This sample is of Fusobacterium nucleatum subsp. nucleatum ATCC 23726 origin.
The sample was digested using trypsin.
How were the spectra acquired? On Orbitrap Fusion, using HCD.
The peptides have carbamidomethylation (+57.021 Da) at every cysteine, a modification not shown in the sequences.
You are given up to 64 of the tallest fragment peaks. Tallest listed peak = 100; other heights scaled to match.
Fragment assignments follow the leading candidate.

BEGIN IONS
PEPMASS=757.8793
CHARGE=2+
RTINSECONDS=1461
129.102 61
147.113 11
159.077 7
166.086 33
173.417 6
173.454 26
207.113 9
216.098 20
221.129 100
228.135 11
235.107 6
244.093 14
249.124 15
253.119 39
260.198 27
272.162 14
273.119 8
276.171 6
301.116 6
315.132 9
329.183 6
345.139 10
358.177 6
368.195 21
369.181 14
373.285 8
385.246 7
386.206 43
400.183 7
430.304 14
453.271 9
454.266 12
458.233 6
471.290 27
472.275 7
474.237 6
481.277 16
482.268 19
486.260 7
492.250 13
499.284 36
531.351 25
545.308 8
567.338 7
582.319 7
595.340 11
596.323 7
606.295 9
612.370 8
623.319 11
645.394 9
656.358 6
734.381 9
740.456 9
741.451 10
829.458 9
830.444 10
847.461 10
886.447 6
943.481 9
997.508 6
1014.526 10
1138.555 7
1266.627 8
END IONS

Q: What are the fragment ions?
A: 221.129 is a2, 253.119 is y2, 166.086 is y1, 249.124 is b2, 492.250 is b4, 623.319 is b11-NH3^2, 345.139 is internal TNE, 847.461 is b7, 830.444 is b7-NH3, 606.295 is b5, 829.458 is b7-H2O, 315.132 is internal NEA, 734.381 is b6, 1266.627 is y11, 1138.555 is y10, 235.107 is y2-H2O, 474.237 is b4-H2O, 329.183 is internal LTN

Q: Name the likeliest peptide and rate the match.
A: TFKDNKLTNEASF 99%

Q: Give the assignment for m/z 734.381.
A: Ion: b6. m/z: 734.381. Corresponds to the first 6 residues (TFKDNK), charge 1+.